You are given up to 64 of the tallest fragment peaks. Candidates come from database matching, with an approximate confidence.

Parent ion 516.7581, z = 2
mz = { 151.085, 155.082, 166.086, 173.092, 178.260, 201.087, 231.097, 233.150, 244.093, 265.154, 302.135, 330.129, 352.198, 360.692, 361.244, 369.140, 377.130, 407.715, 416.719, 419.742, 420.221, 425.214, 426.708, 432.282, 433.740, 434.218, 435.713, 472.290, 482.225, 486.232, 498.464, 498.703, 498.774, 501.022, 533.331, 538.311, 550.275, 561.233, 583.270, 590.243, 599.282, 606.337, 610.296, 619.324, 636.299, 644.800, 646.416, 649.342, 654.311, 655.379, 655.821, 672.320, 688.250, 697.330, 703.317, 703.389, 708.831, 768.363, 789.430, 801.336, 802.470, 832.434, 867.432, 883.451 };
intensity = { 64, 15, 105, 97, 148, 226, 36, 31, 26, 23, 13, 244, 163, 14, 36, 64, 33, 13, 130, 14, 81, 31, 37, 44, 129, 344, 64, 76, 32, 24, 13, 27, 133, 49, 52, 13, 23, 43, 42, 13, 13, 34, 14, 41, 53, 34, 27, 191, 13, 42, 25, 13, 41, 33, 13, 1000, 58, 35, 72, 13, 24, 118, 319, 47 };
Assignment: AEEPGGRAVF
Certainty: 0.99
Not ruled out: none found
PTMs: none
Elemental formula: C45H69N13O15
Error: -1.9 ppm
Share of listed intensity explained: 59%
Bonds covered: 6 of 9
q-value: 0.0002
Source protein: Storkhead-box protein 1 (STOX1, Q6ZVD7)
Taxon: Homo sapiens
Neutral mass: 1031.502 Da
Fragment assignments: y1 = 166.086; y2 = 265.154; y6 = 606.337; y7 = 703.389; y7^2 = 352.198; y8 = 832.434; y8^2 = 416.719; b2 = 201.087; b3 = 330.129; b7 = 697.330; b8 = 768.363; b9 = 867.432; b9^2 = 434.218; y8-H2O^2 = 407.715; b9-H2O^2 = 425.214; a2 = 173.092; a3 = 302.135; internal PG = 155.082; internal PGGRAV = 538.311

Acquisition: The sample was obtained from Homo sapiens. The sample: material: brain tumor tissue; clinical group: medulloblastoma; extract: HLA class I immunoprecipitation (W6/32). Protease: none. Spectra from Orbitrap Fusion Lumos, fragmentation method CID.